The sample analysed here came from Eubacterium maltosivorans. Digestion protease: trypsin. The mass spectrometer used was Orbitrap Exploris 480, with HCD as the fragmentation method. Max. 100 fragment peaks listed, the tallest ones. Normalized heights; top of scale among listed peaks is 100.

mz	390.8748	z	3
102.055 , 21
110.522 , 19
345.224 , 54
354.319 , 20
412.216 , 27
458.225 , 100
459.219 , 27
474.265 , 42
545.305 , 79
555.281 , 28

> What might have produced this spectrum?
KVDDPAAEVAR
Estimated probability: 99%
Lower-ranked matches: -

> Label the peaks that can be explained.
y3: 345.22
y4: 474.27
y5: 545.31
b4: 458.23
b5: 555.28
imm. E: 102.06

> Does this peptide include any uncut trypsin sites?
1 missed, following K1.

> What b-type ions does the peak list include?
b4 and b5.

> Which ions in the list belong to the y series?
y3, y4 and y5.